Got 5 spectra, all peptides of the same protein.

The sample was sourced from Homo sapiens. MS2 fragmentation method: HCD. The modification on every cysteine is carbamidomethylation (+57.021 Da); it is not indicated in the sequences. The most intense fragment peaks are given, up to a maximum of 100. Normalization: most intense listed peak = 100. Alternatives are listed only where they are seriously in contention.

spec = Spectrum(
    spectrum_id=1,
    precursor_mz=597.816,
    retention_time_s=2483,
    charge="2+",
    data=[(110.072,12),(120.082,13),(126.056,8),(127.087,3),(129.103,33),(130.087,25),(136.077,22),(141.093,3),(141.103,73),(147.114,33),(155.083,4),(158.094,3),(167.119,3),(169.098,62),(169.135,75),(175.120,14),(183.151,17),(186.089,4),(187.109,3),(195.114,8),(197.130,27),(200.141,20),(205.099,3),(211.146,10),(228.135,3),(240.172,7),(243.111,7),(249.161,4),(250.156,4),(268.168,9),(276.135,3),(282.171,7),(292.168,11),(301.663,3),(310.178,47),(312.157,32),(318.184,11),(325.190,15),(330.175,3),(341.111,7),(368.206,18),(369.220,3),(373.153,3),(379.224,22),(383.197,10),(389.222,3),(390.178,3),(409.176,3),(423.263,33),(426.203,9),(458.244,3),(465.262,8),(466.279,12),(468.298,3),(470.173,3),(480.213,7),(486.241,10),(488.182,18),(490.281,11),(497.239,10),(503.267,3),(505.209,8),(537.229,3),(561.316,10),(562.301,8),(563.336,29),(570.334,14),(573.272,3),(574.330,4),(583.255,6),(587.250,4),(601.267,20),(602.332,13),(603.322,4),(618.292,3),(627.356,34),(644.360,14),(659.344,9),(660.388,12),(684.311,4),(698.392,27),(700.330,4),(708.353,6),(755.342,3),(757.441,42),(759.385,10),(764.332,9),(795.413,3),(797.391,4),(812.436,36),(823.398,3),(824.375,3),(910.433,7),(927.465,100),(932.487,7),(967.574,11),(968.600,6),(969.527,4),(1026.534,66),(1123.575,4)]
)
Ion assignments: 147.11: y1+ +K | 310.18: y2+ +Y | 423.26: y3+ +L | 570.33: y4+ +F | 627.36: y5+ +G | 698.39: y6+ +A | 812.44: y7+ +N | 927.47: y8+ +D | 1026.53: y9+ +V | 562.30: y10++ +P | 169.10: b2+ +AP | 268.17: b3+ +V | 383.20: b4+ +D | 497.24: b5+ +N | 129.10: y1-H2O+ | 130.09: y1-NH3+ | 292.17: y2-H2O+ | 795.41: y7-NH3+ | 910.43: y8-NH3+ | 250.16: b3-H2O+ | 480.21: b5-NH3+ | 755.34: b8-NH3+ | 141.10: a2+ | 240.17: a3+ | 158.09: int. NA-CO | 169.14: int. PV-CO | 186.09: int. NA | 197.13: int. PV | 205.10: int. GF | 243.11: int. NAG | 276.14: int. AGF | 312.16: int. PVD | 318.18: int. GFL | 389.22: int. AGFL | 390.18: int. NAGF | 426.20: int. PVDN | 120.08: F immonium | 136.08: Y immonium
Suggested sequence: APVDNAGFLYK (confidence 0.99)

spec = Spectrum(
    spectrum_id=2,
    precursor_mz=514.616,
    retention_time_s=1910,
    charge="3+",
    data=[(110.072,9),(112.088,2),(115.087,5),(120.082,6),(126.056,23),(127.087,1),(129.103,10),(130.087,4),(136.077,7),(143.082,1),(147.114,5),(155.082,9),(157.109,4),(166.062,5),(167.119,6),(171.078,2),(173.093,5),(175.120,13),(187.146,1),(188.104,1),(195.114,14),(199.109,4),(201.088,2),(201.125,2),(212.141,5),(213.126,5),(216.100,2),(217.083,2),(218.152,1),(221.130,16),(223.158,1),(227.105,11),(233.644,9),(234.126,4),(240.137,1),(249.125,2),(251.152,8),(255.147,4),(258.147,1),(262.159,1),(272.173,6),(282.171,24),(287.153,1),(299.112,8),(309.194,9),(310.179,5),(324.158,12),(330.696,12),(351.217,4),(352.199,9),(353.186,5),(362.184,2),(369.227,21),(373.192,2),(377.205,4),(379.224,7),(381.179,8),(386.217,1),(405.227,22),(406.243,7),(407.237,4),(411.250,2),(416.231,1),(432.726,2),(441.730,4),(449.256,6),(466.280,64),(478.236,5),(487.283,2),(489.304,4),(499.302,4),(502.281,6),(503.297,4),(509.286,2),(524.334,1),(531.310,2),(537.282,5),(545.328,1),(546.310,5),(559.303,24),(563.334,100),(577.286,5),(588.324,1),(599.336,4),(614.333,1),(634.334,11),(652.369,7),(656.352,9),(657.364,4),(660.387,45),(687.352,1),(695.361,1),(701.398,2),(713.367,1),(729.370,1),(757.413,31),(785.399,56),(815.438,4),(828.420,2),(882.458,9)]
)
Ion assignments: 175.12: y1+ +R | 272.17: y2+ +P | 369.23: y3+ +P | 466.28: y4+ +P | 233.64: y4++ | 563.33: y5+ +P | 282.17: y5++ | 660.39: y6+ +P | 330.70: y6++ | 379.22: y7++ +P | 249.13: b2+ +TF | 405.23: b3+ +R | 502.28: b4+ +P | 559.30: b5+ +G | 656.35: b6+ +P | 785.40: b7+ +E | 882.46: b8+ +P | 441.73: b8++ | 157.11: y1-H2O+ | 255.15: y2-NH3+ | 351.22: y3-H2O+ | 352.20: y3-NH3+ | 449.26: y4-NH3+ | 546.31: y5-NH3+ | 432.73: b8-H2O++ | 221.13: a2+ | 531.31: a5+ | 127.09: int. PG-CO | 155.08: int. PG | 167.12: int. PP-CO | 195.11: int. PP | 199.11: int. PE-CO | 227.11: int. PE | 324.16: int. PEP | 381.18: int. PGPE | 478.24: int. PGPEP | 112.09: R-NH3 immonium | 120.08: F immonium
Suggested sequence: TFRPGPEPPPPPPR (confidence 0.99)

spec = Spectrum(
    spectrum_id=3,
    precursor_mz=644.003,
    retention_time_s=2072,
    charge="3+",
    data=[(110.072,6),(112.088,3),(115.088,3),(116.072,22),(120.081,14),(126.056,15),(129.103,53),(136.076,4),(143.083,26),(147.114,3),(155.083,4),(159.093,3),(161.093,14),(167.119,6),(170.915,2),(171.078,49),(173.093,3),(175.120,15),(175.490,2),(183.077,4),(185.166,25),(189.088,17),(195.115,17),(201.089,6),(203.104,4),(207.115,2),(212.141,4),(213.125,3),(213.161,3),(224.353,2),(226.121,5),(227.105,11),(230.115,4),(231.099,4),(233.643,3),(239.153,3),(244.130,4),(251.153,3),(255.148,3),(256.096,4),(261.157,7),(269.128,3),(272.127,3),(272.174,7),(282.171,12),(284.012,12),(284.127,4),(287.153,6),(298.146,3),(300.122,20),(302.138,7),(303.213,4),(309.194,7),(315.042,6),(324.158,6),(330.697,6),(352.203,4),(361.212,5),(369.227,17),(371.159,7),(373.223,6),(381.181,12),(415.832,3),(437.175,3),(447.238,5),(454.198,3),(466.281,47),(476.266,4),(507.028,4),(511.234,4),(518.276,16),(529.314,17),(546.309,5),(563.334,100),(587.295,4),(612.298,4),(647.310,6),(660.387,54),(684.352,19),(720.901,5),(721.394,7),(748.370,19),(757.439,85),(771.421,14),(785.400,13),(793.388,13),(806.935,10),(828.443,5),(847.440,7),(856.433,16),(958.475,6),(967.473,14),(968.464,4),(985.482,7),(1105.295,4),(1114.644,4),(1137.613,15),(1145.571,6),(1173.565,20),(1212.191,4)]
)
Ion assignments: 175.12: y1+ +R | 272.17: y2+ +P | 369.23: y3+ +P | 466.28: y4+ +P | 233.64: y4++ | 563.33: y5+ +P | 282.17: y5++ | 660.39: y6+ +P | 330.70: y6++ | 757.44: y7+ +P | 1137.61: y11+ | 720.90: y13++ +FR | 771.42: y14++ +T | 806.94: y15++ +A | 189.09: b2+ +ST | 793.39: b7+ | 1173.57: b11+ | 255.15: y2-NH3+ | 352.20: y3-NH3+ | 546.31: y5-NH3+ | 171.08: b2-H2O+ | 300.12: b3-H2O+ | 371.16: b4-H2O+ | 161.09: a2+ | 1145.57: a11+ | 155.08: int. PG | 167.12: int. PP-CO | 173.09: int. AT | 183.08: int. EA-H2O | 195.12: int. PP | 201.09: int. EA | 203.10: int. TE-CO | 227.11: int. PE | 231.10: int. TE | 284.13: int. GPE | 302.14: int. TEA | 324.16: int. PEP | 381.18: int. PGPE | 476.27: int. ATFR | 112.09: R-NH3 immonium | 120.08: F immonium
Suggested sequence: STEATFRPGPEPPPPPPR (confidence 0.99)

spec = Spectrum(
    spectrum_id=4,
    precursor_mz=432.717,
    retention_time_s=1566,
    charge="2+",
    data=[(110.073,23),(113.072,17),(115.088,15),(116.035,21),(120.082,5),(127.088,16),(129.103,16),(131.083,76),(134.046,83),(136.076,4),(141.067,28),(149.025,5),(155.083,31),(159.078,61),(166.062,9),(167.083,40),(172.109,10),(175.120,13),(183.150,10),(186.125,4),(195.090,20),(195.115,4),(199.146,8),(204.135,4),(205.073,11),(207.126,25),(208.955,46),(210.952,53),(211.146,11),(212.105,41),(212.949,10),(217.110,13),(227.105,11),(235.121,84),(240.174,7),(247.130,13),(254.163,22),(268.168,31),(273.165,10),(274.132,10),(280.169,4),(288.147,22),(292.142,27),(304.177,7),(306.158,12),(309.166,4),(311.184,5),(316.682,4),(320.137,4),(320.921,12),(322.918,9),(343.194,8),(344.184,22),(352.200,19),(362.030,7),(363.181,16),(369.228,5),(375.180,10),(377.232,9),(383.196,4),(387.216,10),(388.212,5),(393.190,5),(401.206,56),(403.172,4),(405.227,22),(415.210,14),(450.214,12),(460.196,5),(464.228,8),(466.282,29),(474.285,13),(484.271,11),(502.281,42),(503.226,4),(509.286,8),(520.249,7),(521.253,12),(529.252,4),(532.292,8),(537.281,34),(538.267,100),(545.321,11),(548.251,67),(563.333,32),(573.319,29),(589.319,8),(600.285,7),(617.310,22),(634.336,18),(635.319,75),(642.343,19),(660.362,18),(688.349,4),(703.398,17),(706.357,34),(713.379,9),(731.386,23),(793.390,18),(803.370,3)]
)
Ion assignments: 134.05: y1+ +D | 247.13: y2+ +L | 344.18: y3+ +P | 401.21: y4+ +G | 538.27: y5+ +H | 635.32: y6+ +P | 706.36: y7+ +A | 793.39: y8+ +S | 159.08: b2+ +AS | 464.23: b5+ +APH | 521.25: b6+ +G | 731.39: b8+ +PL | 116.04: y1-H2O+ | 383.20: y4-H2O+ | 617.31: y6-H2O+ | 688.35: y7-H2O+ | 141.07: b2-H2O+ | 212.11: b3-H2O+ | 713.38: b8-H2O+ | 131.08: a2+ | 703.40: a8+ | 268.17: int. GPL | 292.14: int. PHG | 306.16: int. APH | 363.18: int. APHG | 393.19: int. SAPH | 405.23: int. HGPL | 502.28: int. PHGPL | 110.07: H immonium
Suggested sequence: ASAPHGPLD (confidence 0.99)
Further peaks fit a co-eluting peptide: RPGPEPPPPPPR, 3+, precursor 431.91. Ions: 175.12: y1+ | 254.16: b2+ | 311.18: b3+ | 369.23: y3+ | 466.28: y4+ | 537.28: b5+ | 563.33: y5+ | 634.34: b6+

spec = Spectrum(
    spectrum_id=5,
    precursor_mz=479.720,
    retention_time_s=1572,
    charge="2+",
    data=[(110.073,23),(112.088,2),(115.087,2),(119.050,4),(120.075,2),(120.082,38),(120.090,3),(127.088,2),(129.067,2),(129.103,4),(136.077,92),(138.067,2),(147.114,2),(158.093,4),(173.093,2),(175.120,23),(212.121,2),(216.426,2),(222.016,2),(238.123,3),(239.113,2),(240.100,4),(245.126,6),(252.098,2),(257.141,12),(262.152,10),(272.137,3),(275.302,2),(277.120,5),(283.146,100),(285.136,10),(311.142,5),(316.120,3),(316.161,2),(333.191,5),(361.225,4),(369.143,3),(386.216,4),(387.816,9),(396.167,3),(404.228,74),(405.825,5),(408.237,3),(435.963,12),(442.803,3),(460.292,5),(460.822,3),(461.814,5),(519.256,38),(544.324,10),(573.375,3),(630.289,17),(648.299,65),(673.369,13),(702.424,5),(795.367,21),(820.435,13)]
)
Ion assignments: 175.12: y1+ +R | 262.15: y2+ +S | 333.19: y3+ +A | 404.23: y4+ +A | 519.26: y5+ +D | 648.30: y6+ +E | 795.37: y7+ +F | 311.14: b2+ +YF | 158.09: y1-NH3+ | 245.13: y2-NH3+ | 316.16: y3-NH3+ | 386.22: y4-H2O+ | 630.29: y6-H2O+ | 283.15: a2+ | 277.12: int. FE | 112.09: R-NH3 immonium | 120.08: F immonium | 136.08: Y immonium
Suggested sequence: YFEDAASR (confidence 0.99)

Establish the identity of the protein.
Sesquipedalian-1 (PHETA1, Q8N4B1).

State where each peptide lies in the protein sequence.
APVDNAGFLYK (16-26), YFEDAASR (48-55), STEATFRPGPEPPPPPPR (192-209), TFRPGPEPPPPPPR (196-209), ASAPHGPLD (212-220).

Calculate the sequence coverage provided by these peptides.
The coverage comes to 46 of 249 residues, or 18%.